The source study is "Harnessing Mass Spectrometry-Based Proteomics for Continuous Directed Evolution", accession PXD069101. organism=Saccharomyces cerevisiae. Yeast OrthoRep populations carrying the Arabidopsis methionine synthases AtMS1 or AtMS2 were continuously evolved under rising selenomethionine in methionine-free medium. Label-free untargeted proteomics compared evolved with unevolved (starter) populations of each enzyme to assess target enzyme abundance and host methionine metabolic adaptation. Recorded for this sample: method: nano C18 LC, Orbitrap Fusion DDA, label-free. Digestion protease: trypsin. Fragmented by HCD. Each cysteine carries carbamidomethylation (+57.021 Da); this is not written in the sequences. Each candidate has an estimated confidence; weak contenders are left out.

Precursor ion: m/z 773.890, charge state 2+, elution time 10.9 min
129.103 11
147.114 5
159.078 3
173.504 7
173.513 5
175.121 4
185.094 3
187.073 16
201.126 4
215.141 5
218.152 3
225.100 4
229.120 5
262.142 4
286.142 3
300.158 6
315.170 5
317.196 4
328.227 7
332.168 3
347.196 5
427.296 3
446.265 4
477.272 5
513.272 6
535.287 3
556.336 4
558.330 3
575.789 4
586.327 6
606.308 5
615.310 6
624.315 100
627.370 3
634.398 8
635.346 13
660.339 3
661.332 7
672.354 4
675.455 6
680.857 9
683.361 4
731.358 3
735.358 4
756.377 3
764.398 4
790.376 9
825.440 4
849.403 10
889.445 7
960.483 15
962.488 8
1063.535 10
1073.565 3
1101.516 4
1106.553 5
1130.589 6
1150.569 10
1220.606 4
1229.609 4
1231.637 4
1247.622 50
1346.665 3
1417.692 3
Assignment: GEIPSTLNEESKDK 0.99
Mods: none | Calculated monoisotopic mass: 1545.7522 Da | Share of listed intensity explained: 58% | Protein match: Heat shock protein 26 (HSP26, P15992) | Protein positions: 134-147 | Taxon: Saccharomyces cerevisiae | Peptide ends: one end was not made by the enzyme | Order taken from the database: G1-E2, S11-K12
Matched peaks: 624.315 [y11^2+], 1247.622 [y11], 187.073 [b2], 129.103 [y1-H2O], 1150.569 [y10], 849.403 [y7], 1063.535 [y9], 680.857 [y12^2+], 962.488 [y8], 300.158 [b3], 615.310 [y11-H2O^2+], 513.272 [internal PSTLN], 147.114 [y1], 477.272 [y4], 215.141 [internal TL], 1229.609 [y11-H2O], 735.358 [y6], 575.789 [y10^2+], 262.142 [y2], 185.094 [internal PS], 159.078 [a2], 286.142 [internal PST]